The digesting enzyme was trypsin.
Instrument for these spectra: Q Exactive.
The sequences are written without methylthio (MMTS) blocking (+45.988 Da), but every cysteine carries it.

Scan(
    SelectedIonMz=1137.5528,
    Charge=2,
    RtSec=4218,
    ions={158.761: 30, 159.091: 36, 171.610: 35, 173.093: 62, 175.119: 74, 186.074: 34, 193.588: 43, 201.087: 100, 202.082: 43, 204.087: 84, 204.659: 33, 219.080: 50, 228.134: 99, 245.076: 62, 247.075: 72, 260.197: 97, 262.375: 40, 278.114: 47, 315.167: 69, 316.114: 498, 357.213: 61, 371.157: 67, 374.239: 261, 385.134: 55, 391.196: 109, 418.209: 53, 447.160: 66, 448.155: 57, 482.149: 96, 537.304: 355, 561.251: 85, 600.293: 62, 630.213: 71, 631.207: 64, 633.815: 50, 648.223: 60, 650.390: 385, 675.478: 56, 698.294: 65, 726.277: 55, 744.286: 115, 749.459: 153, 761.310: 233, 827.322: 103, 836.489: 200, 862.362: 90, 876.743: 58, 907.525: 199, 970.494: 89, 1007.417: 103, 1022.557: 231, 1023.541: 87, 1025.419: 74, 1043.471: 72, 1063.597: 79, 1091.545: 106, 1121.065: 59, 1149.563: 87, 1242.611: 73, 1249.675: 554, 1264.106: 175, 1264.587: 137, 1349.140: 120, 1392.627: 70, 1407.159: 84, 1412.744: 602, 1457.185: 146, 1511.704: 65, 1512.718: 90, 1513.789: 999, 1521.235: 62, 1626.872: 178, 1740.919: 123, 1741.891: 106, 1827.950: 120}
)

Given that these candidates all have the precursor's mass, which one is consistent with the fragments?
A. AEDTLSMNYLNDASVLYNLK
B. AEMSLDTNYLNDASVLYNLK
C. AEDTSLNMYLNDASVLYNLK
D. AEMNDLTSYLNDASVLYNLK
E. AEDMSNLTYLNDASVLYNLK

E (AEDMSNLTYLNDASVLYNLK). b and y ions with a match: 14 for A, 13 for B, 14 for C, 13 for D and 20 for E.

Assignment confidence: confident, 99%
Identified fragments: 260.197 [y2] | 374.239 [y3] | 537.304 [y4] | 650.390 [y5] | 749.459 [y6] | 836.489 [y7] | 907.525 [y8] | 1022.557 [y9] | 1249.675 [y11] | 1412.744 [y12] | 1513.789 [y13] | 1626.872 [y14] | 1740.919 [y15] | 1827.950 [y16] | 201.087 [b2] | 316.114 [b3] | 648.223 [b6] | 761.310 [b7] | 862.362 [b8] | 1025.419 [b9] | 357.213 [y3-NH3] | 630.213 [b6-H2O] | 631.207 [b6-NH3] | 744.286 [b7-NH3] | 1007.417 [b9-H2O] | 173.093 [a2] | 202.082 [int(SN)] | 219.080 [int(MS)] | 228.134 [int(NL)] | 245.076 [int(ED)] | 247.075 [int(DM)] | 278.114 [int(YN)] | 315.167 [int(SNL)] | 391.196 [int(YLN)]